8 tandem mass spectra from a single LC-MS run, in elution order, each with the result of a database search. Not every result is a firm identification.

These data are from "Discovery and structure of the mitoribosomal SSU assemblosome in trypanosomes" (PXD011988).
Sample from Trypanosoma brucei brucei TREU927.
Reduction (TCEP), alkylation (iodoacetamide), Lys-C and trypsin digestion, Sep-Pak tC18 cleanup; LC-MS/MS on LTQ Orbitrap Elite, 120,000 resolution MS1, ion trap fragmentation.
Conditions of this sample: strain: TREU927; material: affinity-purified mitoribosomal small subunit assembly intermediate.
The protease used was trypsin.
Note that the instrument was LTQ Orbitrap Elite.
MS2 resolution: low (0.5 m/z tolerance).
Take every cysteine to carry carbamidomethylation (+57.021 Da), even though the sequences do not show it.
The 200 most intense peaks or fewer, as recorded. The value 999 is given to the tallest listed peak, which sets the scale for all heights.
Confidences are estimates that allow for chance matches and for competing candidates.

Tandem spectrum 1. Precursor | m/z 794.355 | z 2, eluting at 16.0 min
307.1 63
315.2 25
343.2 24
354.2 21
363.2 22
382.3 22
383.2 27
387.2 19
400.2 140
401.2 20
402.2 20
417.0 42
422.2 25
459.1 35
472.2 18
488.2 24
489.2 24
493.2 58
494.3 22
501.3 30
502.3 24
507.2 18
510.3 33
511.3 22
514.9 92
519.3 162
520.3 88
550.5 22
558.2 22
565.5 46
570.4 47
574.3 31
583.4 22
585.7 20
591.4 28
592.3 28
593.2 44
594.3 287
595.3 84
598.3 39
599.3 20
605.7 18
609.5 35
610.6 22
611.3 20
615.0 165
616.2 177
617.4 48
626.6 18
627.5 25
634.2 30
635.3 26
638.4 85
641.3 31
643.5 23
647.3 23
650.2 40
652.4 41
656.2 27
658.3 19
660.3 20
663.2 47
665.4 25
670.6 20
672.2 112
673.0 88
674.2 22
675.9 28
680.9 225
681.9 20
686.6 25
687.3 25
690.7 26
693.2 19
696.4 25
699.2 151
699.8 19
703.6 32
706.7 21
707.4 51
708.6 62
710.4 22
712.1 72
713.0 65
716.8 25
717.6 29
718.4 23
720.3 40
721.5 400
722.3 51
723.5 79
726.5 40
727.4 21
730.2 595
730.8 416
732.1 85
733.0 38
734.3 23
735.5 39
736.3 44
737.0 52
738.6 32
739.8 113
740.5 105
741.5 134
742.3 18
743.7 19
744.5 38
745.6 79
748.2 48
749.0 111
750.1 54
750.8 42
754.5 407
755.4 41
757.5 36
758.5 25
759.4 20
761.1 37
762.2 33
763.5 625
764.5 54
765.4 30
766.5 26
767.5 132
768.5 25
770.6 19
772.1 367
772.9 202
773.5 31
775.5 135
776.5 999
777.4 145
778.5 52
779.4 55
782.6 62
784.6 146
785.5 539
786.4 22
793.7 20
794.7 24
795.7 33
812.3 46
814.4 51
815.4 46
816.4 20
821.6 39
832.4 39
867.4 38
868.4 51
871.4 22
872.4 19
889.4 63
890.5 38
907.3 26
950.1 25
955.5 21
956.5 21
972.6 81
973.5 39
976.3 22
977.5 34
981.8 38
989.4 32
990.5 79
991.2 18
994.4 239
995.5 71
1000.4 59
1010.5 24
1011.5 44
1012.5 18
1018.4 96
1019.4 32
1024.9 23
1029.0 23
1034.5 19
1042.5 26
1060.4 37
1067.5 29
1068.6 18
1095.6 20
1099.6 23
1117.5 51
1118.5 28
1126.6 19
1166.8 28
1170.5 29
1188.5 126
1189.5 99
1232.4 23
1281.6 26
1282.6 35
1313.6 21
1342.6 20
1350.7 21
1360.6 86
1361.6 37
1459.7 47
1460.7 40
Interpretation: KVGDAVETGDTWCK and a sodium ion in place of a proton (+21.982 Da), position not fixed by the fragments
How sure: 0.90
Labelled peaks:
307.1	y2
493.2	y3
594.3	y4
889.4	y7
1018.4	y8
1117.5	y9
1188.5	y10
1360.6	y12
680.9	y12++
730.2	y13++
400.2	b4
570.4	b6
699.2	b7
994.4	b10
1095.6	b11
1281.6	b12
382.3	b4-H2O
383.2	b4-NH3
721.5	b13++ or y13-H2O++
785.5	p-H2O++
401.2	b4 iso1
494.3	y3 iso1
595.3	y4 iso1
890.5	y7 iso1
995.5	b10 iso1
1019.4	y8 iso1
1118.5	y9 iso1
1189.5	y10 iso1
1361.6	y12 iso1

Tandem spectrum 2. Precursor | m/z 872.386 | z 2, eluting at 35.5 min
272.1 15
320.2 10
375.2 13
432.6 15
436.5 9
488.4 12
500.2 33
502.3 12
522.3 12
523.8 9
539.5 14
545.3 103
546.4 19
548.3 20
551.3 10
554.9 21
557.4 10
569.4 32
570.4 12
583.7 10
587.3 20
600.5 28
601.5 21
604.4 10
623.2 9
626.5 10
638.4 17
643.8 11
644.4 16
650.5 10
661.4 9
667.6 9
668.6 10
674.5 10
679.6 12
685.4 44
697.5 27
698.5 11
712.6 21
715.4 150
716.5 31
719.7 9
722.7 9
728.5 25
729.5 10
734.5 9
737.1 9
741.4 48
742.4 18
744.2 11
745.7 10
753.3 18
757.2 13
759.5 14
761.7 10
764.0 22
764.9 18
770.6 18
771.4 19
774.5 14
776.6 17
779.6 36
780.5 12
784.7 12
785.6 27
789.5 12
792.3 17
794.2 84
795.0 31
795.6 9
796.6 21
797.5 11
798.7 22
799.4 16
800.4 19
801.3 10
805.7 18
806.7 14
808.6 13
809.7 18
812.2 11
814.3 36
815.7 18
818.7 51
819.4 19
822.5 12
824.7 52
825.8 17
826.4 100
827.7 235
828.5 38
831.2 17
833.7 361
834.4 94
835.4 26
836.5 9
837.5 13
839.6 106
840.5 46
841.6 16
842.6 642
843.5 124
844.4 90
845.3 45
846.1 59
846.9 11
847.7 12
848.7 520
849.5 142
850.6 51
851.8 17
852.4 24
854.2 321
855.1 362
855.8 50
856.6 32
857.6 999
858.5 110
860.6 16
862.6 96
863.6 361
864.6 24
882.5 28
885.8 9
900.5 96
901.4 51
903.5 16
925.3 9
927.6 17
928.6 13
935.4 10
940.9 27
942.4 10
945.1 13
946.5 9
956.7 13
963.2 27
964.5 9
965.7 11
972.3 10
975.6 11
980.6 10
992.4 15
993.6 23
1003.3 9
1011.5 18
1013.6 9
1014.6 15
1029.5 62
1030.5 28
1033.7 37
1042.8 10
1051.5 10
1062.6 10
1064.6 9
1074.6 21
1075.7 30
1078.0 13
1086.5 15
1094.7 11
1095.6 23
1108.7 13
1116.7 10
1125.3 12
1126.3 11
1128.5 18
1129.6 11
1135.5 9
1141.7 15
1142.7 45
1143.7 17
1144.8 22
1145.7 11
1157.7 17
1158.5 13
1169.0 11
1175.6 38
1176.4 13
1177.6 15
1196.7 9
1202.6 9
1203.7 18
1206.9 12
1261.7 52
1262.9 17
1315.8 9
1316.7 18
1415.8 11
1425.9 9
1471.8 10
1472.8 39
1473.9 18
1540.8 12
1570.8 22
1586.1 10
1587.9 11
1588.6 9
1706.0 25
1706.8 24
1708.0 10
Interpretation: VGYLSVNEEGASPMPR + a calcium ion in place of two protons (+37.947 Da) (site open)
How sure: 0.90
Labelled peaks:
500.2	y4
794.2	y14++
900.5	b8
1029.5	b9
1472.8	b14
569.4	y5-H2O
697.5	y7-H2O
826.4	y8-H2O
1570.8	y14-NH3
882.5	b8-H2O
715.4	y7 or b7-H2O
863.6	p-H2O++
570.4	y5-H2O iso1
698.5	y7-H2O iso1
901.4	b8 iso1
1030.5	b9 iso1
1473.9	b14 iso1

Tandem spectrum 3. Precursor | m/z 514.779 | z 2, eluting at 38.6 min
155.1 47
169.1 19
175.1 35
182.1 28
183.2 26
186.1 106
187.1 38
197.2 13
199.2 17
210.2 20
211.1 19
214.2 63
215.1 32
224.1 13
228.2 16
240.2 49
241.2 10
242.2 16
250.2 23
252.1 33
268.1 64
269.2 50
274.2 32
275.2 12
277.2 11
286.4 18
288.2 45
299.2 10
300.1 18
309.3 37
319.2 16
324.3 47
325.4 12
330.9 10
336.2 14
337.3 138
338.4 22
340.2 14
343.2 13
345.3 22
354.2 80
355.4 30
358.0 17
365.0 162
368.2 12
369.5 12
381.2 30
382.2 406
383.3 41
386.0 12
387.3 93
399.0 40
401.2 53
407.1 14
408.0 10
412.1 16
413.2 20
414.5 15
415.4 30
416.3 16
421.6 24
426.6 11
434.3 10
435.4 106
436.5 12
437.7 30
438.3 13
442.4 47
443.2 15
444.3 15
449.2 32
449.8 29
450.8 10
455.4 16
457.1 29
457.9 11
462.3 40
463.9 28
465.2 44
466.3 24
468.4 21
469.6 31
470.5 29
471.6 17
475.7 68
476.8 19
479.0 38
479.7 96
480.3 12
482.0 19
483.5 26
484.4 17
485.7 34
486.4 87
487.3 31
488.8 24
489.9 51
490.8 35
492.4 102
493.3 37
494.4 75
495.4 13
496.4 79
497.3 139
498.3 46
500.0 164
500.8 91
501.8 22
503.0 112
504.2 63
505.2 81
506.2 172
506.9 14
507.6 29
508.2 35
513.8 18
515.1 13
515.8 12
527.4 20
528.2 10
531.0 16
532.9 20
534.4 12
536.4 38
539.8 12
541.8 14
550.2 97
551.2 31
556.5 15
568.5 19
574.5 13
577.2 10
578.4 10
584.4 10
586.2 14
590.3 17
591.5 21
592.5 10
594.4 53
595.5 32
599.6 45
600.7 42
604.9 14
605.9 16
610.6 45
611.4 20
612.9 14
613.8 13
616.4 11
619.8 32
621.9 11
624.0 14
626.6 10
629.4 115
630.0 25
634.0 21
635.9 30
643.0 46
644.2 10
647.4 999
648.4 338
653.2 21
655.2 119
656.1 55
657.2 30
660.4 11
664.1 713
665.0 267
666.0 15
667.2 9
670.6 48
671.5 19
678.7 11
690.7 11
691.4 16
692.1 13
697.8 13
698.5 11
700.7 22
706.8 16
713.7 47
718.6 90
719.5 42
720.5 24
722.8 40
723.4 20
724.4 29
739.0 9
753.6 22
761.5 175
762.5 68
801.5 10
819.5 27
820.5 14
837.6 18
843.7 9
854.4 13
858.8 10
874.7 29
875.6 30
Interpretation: GPLNPN[+0.9840]FLR
How sure: 0.99
Labelled peaks:
175.1	y1
288.2	y2
435.4	y3
647.4	y5
761.5	y6
486.4	y8++
155.1	b2
268.1	b3
382.2	b4
594.4	b6
629.4	y5-H2O
250.2	b3-H2O
462.3	b5-NH3
240.2	a3
506.2	p-H2O++
383.3	b4 iso1
436.5	y3 iso1
648.4	y5 iso1
762.5	y6 iso1

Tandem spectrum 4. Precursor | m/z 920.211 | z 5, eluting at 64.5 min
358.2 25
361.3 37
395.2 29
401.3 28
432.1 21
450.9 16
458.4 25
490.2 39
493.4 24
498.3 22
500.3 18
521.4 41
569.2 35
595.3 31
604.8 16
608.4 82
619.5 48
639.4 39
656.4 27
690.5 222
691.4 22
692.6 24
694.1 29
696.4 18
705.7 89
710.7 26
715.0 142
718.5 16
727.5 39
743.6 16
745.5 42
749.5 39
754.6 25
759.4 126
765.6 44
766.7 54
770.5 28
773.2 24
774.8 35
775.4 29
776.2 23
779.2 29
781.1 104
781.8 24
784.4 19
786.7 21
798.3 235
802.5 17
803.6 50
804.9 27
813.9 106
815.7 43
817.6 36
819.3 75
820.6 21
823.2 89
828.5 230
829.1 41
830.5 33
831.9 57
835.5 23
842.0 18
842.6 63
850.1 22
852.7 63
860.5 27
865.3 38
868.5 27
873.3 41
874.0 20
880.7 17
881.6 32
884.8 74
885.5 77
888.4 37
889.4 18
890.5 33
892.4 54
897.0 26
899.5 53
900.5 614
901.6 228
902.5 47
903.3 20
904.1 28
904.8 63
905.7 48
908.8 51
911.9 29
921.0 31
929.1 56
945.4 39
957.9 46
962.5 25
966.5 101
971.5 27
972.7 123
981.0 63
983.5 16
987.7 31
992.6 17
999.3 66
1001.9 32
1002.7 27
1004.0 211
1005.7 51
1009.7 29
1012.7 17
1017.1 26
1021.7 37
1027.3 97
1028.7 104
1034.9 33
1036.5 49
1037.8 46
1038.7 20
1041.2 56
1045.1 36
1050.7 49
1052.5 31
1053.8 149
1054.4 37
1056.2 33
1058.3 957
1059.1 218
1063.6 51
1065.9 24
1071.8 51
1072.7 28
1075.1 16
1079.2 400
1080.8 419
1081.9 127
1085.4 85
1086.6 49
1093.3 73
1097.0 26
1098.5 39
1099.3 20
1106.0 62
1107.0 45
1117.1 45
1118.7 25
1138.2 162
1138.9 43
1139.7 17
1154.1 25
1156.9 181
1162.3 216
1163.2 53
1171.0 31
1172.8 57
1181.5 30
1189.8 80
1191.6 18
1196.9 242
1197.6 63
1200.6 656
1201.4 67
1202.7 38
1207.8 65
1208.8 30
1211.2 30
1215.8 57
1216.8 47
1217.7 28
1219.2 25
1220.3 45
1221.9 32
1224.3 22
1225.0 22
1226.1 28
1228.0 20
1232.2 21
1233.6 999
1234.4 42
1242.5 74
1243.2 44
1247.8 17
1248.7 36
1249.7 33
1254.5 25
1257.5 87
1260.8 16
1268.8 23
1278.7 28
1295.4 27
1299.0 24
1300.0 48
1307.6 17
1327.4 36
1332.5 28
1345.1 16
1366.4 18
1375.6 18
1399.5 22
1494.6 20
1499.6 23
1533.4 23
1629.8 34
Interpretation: TGQVEAGQCTLHPDIVAWSAYCPSCSWRPNMVPIAEEVSR plus a calcium ion in place of two protons (+37.947 Da), site not determined
How sure: 0.90
Labelled peaks:
361.3	y3
490.2	y4
900.5	y8
1058.3	y18++
1138.2	y19++
823.2	b15++
1080.8	b20++
1162.3	b21++
1156.9	b30+++
1200.6	b31+++
690.5	y6 or b13++
901.6	y8 iso1

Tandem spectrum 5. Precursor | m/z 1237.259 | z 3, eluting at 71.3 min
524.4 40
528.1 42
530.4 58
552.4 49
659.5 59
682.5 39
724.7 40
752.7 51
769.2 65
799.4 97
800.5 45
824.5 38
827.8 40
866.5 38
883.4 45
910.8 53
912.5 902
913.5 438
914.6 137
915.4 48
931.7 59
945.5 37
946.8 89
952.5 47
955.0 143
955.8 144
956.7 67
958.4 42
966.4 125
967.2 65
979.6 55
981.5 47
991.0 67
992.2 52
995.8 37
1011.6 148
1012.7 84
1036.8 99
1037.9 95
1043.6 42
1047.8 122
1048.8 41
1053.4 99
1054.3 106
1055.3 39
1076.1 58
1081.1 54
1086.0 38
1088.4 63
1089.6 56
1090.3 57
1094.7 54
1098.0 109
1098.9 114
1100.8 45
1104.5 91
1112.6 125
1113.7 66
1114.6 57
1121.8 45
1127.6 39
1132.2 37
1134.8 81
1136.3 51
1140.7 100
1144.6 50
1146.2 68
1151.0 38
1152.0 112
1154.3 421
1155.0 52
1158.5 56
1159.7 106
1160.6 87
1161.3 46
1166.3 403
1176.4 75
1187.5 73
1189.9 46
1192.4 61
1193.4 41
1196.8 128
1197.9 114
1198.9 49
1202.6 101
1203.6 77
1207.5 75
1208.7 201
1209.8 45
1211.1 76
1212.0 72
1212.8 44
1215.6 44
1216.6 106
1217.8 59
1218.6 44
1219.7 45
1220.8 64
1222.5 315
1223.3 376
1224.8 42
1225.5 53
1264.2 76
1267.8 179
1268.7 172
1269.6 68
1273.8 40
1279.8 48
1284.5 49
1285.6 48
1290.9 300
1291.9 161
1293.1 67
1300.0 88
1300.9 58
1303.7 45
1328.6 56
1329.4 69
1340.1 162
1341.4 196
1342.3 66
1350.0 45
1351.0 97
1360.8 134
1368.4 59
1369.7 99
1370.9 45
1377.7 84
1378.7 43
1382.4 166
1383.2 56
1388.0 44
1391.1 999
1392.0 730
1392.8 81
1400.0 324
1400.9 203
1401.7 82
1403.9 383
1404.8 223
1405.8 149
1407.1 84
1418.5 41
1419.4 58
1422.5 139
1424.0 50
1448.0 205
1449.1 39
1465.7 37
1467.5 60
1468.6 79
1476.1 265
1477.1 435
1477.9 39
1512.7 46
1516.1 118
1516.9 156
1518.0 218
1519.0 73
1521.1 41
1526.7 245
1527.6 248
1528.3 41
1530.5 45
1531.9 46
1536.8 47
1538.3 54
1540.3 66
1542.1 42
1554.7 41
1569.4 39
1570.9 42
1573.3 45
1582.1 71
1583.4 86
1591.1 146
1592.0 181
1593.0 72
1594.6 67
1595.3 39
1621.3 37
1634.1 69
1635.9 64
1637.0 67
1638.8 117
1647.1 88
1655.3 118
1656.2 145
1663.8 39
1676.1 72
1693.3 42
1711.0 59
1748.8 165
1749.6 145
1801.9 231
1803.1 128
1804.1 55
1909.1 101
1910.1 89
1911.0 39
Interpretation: TLWEETGITVDASNVYPTGHLYQTVPQYYWR plus a sodium ion in place of a proton (+21.982 Da), site not determined
How sure: 0.90
Labelled peaks:
524.4	y3
912.5	y6
1011.6	y7
1112.6	y8
1403.9	y10
1516.9	y11
1711.0	y13
1909.1	y15
955.0	y15++
1036.8	y16++
1222.5	y20++
1290.9	y21++
1340.1	y22++
1391.1	y23++
1476.1	y25++
1526.7	y26++
1591.1	y27++
1655.3	y28++
1748.8	y29++
1166.3	y29+++
530.4	b4
659.5	b5
1267.8	b11
1638.8	b15
1801.9	b16
1098.0	b20++
1154.3	b21++
1300.0	b23++
1400.0	b25++
799.4	b7-H2O
1341.4	b24-H2O++
800.5	b7-H2O iso1
913.5	y6 iso1
1012.7	y7 iso1
1113.7	y8 iso1
1268.7	b11 iso1
1404.8	y10 iso1
1803.1	b16 iso1
1910.1	y15 iso1

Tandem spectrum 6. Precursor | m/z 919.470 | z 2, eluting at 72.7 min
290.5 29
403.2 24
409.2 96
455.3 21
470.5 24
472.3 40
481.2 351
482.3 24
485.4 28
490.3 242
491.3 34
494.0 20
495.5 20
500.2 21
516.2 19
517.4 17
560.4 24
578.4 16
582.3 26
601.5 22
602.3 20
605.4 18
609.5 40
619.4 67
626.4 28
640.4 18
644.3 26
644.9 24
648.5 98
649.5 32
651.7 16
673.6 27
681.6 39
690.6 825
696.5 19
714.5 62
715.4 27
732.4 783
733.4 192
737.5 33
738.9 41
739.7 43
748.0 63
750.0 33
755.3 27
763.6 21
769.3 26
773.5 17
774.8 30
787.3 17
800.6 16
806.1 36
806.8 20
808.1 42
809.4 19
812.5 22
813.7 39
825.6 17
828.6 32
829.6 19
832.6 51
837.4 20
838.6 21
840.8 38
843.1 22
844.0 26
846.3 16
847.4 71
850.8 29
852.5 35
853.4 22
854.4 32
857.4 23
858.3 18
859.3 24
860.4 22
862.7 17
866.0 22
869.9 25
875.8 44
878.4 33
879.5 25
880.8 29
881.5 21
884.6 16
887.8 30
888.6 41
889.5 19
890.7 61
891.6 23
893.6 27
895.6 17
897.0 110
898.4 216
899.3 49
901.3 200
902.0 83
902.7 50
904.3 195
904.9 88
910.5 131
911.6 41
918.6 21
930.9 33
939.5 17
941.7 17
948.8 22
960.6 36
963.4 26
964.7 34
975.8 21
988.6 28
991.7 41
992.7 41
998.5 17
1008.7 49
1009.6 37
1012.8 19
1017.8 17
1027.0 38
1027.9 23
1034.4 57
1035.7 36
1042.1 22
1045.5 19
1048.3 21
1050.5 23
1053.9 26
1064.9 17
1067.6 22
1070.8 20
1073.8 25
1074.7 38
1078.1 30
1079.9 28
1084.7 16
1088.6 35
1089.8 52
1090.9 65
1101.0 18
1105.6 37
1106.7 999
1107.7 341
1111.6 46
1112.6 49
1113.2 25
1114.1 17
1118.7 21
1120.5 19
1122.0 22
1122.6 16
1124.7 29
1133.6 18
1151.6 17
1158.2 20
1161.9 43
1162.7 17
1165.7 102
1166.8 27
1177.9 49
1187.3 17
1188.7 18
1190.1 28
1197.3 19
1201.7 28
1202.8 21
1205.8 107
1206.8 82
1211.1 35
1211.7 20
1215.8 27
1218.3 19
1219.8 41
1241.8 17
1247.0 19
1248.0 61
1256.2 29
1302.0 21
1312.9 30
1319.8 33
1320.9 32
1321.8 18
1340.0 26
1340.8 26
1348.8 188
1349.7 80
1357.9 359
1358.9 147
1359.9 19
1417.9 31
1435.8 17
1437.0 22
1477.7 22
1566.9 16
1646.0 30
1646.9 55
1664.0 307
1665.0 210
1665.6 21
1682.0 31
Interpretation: MVLDGVQLLDIESIDR, carrying a sodium ion in place of a proton (+21.982 Da) at an undetermined site
How sure: 0.90
Labelled peaks:
403.2	y3
490.3	y4
732.4	y6
847.4	y7
960.6	y8
1357.9	y12
481.2	b4
991.7	b9
1106.7	b10
1219.8	b11
1348.8	b12
1664.0	b15
1088.6	b10-H2O
1646.0	b15-H2O
1646.9	b15-NH3
609.5	a6
910.5	p-H2O++
482.3	b4 iso1
491.3	y4 iso1
733.4	y6 iso1
1107.7	b10 iso1
1349.7	b12 iso1
1358.9	y12 iso1
1665.0	b15 iso1

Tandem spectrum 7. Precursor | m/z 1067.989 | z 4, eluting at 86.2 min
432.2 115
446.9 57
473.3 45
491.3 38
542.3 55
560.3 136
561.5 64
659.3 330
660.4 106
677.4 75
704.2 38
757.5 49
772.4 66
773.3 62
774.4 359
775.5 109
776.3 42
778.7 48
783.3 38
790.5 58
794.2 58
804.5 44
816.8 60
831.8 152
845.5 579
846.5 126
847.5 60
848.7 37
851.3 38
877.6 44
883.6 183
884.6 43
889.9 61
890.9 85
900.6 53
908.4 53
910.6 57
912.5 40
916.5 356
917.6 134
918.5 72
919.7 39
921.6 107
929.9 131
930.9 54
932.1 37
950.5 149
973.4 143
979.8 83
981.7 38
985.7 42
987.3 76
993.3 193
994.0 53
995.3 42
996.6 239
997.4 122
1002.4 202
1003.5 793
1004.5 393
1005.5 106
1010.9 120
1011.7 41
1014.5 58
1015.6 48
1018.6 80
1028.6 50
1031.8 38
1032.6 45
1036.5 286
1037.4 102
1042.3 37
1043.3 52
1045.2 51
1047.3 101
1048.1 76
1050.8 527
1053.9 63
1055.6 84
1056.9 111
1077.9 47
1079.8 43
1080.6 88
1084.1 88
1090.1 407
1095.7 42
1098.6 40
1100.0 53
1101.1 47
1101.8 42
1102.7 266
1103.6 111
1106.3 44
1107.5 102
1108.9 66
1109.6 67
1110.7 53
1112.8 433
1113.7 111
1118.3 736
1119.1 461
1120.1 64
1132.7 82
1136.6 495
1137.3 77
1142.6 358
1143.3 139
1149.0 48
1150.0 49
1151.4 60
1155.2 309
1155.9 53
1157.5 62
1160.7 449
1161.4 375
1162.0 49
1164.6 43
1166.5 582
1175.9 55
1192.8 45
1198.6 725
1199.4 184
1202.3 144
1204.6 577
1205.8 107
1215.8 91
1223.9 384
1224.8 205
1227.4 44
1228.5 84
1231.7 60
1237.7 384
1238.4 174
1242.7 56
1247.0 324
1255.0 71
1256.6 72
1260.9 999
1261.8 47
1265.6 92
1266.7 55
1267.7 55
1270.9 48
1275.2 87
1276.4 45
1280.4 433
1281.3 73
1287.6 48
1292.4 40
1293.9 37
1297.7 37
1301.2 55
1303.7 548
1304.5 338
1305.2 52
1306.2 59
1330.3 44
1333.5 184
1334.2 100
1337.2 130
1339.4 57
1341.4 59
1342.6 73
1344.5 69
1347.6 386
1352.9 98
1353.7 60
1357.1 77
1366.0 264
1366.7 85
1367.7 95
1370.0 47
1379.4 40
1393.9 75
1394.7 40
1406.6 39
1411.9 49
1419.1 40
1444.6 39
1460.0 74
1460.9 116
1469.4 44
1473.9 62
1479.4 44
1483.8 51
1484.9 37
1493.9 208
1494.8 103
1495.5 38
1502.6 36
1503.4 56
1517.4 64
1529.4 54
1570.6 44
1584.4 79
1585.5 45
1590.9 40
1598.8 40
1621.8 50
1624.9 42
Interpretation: unassigned

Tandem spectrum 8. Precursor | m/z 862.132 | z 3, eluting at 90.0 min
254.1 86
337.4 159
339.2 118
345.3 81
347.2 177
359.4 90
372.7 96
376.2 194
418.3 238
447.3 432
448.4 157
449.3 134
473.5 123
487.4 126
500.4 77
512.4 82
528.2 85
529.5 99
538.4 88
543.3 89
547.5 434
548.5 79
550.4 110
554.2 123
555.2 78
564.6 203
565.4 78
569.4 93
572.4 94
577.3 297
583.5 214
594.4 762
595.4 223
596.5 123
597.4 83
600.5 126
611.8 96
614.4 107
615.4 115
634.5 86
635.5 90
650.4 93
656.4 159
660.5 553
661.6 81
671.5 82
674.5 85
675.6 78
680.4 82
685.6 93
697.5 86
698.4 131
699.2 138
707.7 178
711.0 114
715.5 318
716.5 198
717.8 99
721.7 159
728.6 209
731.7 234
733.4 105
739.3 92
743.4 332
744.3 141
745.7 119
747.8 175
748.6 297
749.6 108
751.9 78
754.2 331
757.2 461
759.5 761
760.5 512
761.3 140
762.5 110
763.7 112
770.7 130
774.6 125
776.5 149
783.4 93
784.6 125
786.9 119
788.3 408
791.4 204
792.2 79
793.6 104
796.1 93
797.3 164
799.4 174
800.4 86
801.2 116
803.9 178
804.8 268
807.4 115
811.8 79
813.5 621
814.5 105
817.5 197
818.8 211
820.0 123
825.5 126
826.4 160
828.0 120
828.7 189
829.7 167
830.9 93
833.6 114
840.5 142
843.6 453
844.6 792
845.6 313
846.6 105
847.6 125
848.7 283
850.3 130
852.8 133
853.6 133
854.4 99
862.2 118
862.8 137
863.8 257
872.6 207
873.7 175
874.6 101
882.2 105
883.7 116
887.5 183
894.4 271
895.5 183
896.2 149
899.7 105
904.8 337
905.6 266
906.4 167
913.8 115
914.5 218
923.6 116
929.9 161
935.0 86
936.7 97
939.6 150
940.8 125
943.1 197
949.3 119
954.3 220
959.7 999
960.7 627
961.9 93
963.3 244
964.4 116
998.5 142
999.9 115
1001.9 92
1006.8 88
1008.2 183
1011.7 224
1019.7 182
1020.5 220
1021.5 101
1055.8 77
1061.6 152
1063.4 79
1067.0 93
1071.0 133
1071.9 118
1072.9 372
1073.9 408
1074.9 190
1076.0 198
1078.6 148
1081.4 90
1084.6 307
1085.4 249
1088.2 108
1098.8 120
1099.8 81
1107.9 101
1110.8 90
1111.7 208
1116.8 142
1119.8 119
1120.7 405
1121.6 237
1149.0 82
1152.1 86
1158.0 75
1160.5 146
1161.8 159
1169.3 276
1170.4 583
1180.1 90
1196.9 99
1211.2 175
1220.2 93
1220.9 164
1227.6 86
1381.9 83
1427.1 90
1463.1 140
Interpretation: MNVVQRPCIEDGLLSLVLEAVTK
How sure: 0.99
Labelled peaks:
347.2	y3
418.3	y4
547.5	y5
660.5	y6
759.5	y7
872.6	y8
959.7	y9
1072.9	y10
1120.7	y20++
1170.4	y21++
345.3	b3
572.4	b5
728.6	b6
825.5	b7
757.2	b13++
813.5	b14++
913.8	b16++
963.3	b17++
1019.7	b18++
1084.6	b19++
1119.8	b20++
1169.3	b21++
1055.8	y10-NH3
904.8	b16-H2O++
1227.6	y22++ or b10
548.5	y5 iso1
661.6	y6 iso1
960.7	y9 iso1